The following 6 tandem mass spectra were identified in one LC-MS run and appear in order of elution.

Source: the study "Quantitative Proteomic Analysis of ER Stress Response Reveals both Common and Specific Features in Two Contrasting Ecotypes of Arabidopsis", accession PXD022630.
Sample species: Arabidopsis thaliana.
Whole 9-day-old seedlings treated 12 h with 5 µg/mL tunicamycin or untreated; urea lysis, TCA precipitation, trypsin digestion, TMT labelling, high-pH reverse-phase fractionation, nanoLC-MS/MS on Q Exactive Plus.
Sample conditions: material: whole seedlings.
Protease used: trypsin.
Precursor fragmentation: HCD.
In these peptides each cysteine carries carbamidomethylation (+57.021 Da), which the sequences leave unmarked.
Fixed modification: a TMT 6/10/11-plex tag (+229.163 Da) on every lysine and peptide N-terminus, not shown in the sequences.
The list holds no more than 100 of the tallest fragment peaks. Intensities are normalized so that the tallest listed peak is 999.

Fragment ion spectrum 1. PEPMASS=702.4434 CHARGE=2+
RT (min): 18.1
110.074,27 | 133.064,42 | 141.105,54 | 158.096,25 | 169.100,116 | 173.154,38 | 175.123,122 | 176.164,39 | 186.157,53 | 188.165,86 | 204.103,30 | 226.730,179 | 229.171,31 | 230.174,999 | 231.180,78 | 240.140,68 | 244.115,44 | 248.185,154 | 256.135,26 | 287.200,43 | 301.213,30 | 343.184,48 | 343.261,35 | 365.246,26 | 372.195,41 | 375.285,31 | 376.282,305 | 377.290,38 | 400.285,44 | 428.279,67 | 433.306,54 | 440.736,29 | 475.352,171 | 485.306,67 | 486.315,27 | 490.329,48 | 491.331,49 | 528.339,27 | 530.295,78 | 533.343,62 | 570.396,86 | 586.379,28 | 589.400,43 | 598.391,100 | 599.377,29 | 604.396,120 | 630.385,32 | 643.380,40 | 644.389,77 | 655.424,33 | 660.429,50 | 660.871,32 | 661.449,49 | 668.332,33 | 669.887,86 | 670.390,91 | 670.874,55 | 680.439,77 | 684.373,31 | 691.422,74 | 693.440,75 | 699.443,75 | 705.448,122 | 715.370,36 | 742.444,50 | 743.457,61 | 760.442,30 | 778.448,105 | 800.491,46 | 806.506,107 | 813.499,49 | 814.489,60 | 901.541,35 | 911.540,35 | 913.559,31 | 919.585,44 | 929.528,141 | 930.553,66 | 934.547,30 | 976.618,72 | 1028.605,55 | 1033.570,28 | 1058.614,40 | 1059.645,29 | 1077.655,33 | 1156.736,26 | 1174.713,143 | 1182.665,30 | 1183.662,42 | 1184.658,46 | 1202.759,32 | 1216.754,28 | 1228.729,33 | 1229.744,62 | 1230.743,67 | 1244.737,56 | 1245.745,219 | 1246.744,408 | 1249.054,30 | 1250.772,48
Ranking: {"PTGLTTEVK": "99%"}
Elemental formula: C57[13C]8H112N12[15N]2O19
Monoisotopic mass: 1402.8437 Da
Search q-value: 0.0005
Observed mass: 1402.872 Da
Order taken from the database: none
Assigned peaks: 376.282 = y1 +K; 475.352 = y2 +V; 604.396 = y3 +E; 705.448 = y4 +T; 806.506 = y5 +T; 919.585 = y6 +L; 976.618 = y7 +G; 1077.655 = y8 +T; 428.279 = b2 +PT; 485.306 = b3 +G; 598.391 = b4 +L; 699.443 = b5 +T; 800.491 = b6 +T; 929.528 = b7 +E; 1028.605 = b8 +V; 586.379 = y3-H2O; 1059.645 = y8-H2O; 911.540 = b7-H2O; 400.285 = a2; 570.396 = a4; 901.541 = a7; 693.440 = precursor-H2O++; 230.174 = cleaved tag; 231.180 = cleaved tag 13C; 377.290 = y1 13C; 486.315 = b3 13C

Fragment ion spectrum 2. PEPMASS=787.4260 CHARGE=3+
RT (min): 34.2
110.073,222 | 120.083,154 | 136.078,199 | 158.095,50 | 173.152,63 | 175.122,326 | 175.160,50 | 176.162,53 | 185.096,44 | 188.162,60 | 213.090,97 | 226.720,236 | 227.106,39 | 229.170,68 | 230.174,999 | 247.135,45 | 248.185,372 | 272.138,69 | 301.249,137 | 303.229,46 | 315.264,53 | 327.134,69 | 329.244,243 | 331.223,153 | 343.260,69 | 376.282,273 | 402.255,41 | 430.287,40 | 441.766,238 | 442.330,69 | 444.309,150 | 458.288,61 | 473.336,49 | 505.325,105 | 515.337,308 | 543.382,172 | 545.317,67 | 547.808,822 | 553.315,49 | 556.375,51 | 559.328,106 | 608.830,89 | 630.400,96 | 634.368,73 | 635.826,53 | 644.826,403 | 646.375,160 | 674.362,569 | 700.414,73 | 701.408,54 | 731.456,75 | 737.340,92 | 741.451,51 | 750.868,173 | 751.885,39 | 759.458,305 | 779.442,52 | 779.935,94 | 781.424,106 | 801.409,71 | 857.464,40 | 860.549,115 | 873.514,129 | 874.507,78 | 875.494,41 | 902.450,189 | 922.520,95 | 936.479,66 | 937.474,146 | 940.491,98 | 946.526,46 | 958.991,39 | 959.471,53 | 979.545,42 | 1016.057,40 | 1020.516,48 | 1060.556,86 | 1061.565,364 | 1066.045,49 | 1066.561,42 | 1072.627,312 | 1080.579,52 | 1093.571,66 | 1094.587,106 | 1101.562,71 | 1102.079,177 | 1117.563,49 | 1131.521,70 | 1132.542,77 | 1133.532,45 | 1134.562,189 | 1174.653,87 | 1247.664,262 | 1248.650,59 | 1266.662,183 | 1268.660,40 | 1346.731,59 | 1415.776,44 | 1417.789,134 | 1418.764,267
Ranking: {"TIVSEYGTADPDLLEEK plus a sodium ion in place of a proton (+21.982 Da), site not determined": "90%"}
Observed mass: 2359.256 Da
Assigned peaks: 376.282 = y1 +K; 505.325 = y2 +E; 634.368 = y3 +E; 860.549 = y5 +LL; 1094.587 = y7 +PD(na); 547.808 = y7++; 801.409 = y12++; 958.991 = y15++ +VSE; 331.223 = b1 +T; 444.309 = b2 +I; 543.382 = b3 +V; 630.400 = b4 +S; 759.458 = b5 +E; 922.520 = b6 +Y; 979.545 = b7 +G; 1080.579 = b8 +T; 1266.662 = b10 +AD; 741.451 = b5-H2O; 1248.650 = b10-H2O; 303.229 = a1; 731.456 = a5; 781.424 = precursor-H2O+++; 136.078 = imm(Y); 230.174 = cleaved tag

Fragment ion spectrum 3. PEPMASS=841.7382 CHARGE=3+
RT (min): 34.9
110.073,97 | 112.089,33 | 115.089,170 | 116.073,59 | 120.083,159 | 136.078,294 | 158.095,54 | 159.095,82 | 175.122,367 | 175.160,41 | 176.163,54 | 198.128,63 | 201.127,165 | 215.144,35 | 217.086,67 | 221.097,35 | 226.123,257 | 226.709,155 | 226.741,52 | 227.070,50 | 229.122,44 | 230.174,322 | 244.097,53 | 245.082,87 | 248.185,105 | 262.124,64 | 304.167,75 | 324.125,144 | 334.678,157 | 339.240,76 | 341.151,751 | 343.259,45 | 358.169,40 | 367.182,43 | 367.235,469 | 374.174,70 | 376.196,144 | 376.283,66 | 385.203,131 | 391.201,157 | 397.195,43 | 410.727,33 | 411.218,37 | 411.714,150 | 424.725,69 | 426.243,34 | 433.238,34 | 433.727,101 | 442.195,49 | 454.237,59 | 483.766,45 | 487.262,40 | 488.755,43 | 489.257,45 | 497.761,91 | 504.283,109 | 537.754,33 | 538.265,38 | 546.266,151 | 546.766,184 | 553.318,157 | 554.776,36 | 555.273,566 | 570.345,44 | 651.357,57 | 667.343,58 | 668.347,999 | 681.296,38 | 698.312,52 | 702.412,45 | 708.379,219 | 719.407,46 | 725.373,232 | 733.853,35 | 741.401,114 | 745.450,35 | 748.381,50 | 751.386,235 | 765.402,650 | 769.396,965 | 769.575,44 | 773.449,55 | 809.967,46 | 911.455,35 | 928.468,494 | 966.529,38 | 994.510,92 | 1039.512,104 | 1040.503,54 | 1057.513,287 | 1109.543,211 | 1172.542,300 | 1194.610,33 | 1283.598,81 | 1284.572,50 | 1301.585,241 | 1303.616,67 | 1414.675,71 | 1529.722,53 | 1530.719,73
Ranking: {"HWDTPQDLEDEYGGFLSER": "99%"}
Elemental formula: C109[13C]4H160N27[15N]O38
Monoisotopic mass: 2522.1553 Da
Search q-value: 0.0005
Observed mass: 2522.193 Da
Order taken from the database: none
Assigned peaks: 175.122 = y1 +R; 304.167 = y2 +E; 391.201 = y3 +S; 504.283 = y4 +L; 651.357 = y5 +F; 708.379 = y6 +G; 765.402 = y7 +G; 928.468 = y8 +Y; 1057.513 = y9 +E; 1172.542 = y10 +D; 1301.585 = y11 +E; 1414.675 = y12 +L; 367.235 = b1 +H; 553.318 = b2 +W; 668.347 = b3 +D; 334.678 = b3++; 769.396 = b4 +T; 385.203 = b4++; 433.727 = b5++ +P; 994.510 = b6 +Q; 497.761 = b6++; 1109.543 = b7 +D; 555.273 = b7++; 733.853 = b10++ +LED; 158.095 = y1-NH3; 374.174 = y3-NH3; 487.262 = y4-NH3; 748.381 = y7-NH3; 1284.572 = y11-NH3; 751.386 = b4-H2O; 376.196 = b4-H2O++; 424.725 = b5-H2O++; 488.755 = b6-H2O++; 546.266 = b7-H2O++; 546.766 = b7-NH3++; 339.240 = a1; 741.401 = a4; 966.529 = a6; 198.128 = int. PQ-CO; 201.127 = int. LS; 217.086 = int. DT; 221.097 = int. YG; 226.123 = int. PQ; 227.070 = int. ED-H2O; 229.122 = int. DL; 244.097 = int. QD; 245.082 = int. ED; 262.124 = int. GGF; 341.151 = int. PQD; 358.169 = int. DLE; 442.195 = int. DTPQ; 454.237 = int. PQDL; 698.312 = int. PQDLED; 110.073 = imm(H); 112.089 = imm(R-NH3); 120.083 = imm(F); 136.078 = imm(Y); 159.095 = imm(W); 230.174 = cleaved tag; 489.257 = b6-H2O++ 13C

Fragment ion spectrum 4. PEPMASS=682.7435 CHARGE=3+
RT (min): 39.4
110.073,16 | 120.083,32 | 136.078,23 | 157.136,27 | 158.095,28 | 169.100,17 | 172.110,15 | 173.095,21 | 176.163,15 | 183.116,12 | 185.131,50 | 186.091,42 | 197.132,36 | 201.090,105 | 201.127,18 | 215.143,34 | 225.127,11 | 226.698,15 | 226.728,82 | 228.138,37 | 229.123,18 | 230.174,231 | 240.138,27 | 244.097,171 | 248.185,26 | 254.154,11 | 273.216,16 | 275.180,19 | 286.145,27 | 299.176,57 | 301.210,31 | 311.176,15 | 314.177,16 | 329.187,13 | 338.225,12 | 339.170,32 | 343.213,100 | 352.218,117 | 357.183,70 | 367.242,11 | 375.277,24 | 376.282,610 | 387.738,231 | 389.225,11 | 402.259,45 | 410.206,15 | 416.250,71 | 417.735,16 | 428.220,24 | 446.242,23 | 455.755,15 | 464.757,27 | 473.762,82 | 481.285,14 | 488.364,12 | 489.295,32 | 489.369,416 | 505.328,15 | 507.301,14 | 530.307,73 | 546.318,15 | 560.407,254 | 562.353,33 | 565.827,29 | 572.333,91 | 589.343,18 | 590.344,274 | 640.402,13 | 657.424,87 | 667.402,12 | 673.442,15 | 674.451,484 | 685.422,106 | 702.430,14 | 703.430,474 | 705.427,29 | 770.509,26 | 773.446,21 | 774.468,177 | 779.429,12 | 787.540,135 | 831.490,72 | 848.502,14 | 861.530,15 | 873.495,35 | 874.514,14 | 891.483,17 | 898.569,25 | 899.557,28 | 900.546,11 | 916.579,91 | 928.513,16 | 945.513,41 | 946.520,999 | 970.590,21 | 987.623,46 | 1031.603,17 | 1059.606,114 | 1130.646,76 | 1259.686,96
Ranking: {"ATSTLAGDLAEINAIK": "99%"}
Elemental formula: C84[13C]8H158N20[15N]2O29
Monoisotopic mass: 2045.1774 Da
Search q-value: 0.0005
Observed mass: 2045.209 Da
Order taken from the database: none
Assigned peaks: 376.282 = y1 +K; 489.369 = y2 +I; 560.407 = y3 +A; 674.451 = y4 +N; 787.540 = y5 +I; 916.579 = y6 +E; 987.623 = y7 +A; 301.210 = b1 +A; 402.259 = b2 +T; 489.295 = b3 +S; 590.344 = b4 +T; 703.430 = b5 +L; 774.468 = b6 +A; 831.490 = b7 +G; 946.520 = b8 +D; 1059.606 = b9 +L; 1130.646 = b10 +A; 1259.686 = b11 +E; 657.424 = y4-NH3; 770.509 = y5-NH3; 898.569 = y6-H2O; 899.557 = y6-NH3; 970.590 = y7-NH3; 572.333 = b4-H2O; 685.422 = b5-H2O; 928.513 = b8-H2O; 273.216 = a1; 562.353 = a4; 1031.603 = a9; 157.136 = int. LA-CO; 158.095 = int. NA-CO; 173.095 = int. AE-CO; 185.131 = int. LA; 186.091 = int. NA; 197.132 = int. TL-H2O; 201.090 = int. AE; 201.127 = int. DL-CO; 215.143 = int. TL; 228.138 = int. IN; 229.123 = int. DL; 244.097 = int. AGD; 286.145 = int. GDL; 299.176 = int. INA; 314.177 = int. LAE; 339.170 = int. EIN-H2O; 357.183 = int. EIN; 428.220 = int. AEIN; 230.174 = cleaved tag; 900.546 = y6-NH3 13C

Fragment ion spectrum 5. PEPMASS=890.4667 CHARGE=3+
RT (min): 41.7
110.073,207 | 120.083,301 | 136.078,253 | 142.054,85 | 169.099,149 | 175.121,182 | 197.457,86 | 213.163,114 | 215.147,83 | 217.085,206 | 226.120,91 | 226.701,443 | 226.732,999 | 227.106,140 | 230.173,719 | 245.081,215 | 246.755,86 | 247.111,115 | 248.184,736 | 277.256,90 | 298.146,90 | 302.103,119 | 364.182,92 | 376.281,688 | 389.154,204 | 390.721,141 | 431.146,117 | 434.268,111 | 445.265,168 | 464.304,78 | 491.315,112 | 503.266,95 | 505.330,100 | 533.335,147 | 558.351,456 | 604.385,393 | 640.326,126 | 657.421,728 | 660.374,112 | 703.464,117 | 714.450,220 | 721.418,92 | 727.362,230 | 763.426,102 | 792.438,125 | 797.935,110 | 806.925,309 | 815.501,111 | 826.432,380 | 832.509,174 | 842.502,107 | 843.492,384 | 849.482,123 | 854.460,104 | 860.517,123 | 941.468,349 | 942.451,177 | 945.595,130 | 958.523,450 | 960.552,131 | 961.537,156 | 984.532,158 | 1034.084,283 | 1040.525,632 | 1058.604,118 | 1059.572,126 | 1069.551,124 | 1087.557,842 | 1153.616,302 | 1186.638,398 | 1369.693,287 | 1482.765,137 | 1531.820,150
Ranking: {"NTIVGEDEVLSEIVDVSHQAER as its M+1 isotope": "99%"}
Elemental formula: C110[13C]4H187N30[15N]O42
Monoisotopic mass: 2667.3554 Da
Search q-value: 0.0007
Observed mass: 2668.378 Da (M+1 peak)
Order taken from the database: N1-T2, S11-E12, Q19-E21
Assigned peaks: 175.121 = y1 +R; 503.266 = y4 +QAE; 640.326 = y5 +H; 727.362 = y6 +S; 364.182 = y6++; 826.432 = y7 +V; 941.468 = y8 +D; 1040.525 = y9 +V; 1153.616 = y10 +I; 1369.693 = y12 +SE; 1482.765 = y13 +L; 445.265 = b2 +NT; 558.351 = b3 +I; 657.421 = b4 +V; 714.450 = b5 +G; 843.492 = b6 +E; 958.523 = b7 +D; 1087.557 = b8 +E; 1186.638 = b9 +V; 1069.551 = b8-H2O; 815.501 = a6; 1059.572 = a8; 302.103 = int. GED; 431.146 = int. GEDE; 110.073 = imm(H); 230.173 = cleaved tag

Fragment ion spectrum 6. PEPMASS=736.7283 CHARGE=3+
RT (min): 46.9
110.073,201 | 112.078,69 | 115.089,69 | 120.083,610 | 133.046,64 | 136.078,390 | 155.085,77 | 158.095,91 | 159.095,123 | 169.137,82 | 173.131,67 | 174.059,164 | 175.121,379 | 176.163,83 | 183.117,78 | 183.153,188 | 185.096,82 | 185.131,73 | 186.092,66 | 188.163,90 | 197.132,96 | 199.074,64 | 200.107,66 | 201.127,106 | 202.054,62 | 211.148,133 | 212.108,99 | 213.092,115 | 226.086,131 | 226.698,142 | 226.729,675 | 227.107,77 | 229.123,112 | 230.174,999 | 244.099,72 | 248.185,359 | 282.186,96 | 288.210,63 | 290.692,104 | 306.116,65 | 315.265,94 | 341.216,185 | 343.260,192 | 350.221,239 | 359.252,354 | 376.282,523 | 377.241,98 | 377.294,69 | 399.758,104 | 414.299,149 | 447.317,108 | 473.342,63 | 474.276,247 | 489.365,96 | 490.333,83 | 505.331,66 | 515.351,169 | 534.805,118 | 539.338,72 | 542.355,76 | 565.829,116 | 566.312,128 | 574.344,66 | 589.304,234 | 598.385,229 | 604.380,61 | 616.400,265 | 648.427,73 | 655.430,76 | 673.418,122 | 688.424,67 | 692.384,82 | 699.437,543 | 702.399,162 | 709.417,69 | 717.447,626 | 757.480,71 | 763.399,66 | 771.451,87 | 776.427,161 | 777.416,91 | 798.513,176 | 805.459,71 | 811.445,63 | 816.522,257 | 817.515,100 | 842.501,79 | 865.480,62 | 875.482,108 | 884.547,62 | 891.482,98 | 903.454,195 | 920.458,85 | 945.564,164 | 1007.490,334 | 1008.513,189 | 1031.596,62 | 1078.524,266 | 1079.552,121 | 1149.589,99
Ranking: {"IATTTVENAASW(diox)IDDALR": "90%"}
Elemental formula: C92[13C]4H155N24[15N]O34
Monoisotopic mass: 2207.1273 Da
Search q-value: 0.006
Source protein: Alanine-tRNA ligase (At2g45060, Q94AZ5)
Observed mass: 2207.163 Da
Order taken from the database: none
Assigned peaks: 175.121 = y1 +R; 288.210 = y2 +L; 359.252 = y3 +A; 474.276 = y4 +D; 589.304 = y5 +D; 702.399 = y6 +I; 920.458 = y7 +W(diox); 1007.490 = y8 +S; 1078.524 = y9 +A; 1149.589 = y10 +A; 343.260 = b1 +I; 414.299 = b2 +A; 515.351 = b3 +T; 616.400 = b4 +T; 717.447 = b5 +T; 816.522 = b6 +V; 945.564 = b7 +E; 158.095 = y1-NH3; 229.123 = y4-NH3++; 903.454 = y7-NH3; 598.385 = b4-H2O; 699.437 = b5-H2O; 798.513 = b6-H2O; 315.265 = a1; 159.095 = imm(W); 230.174 = cleaved tag; 817.515 = b6 13C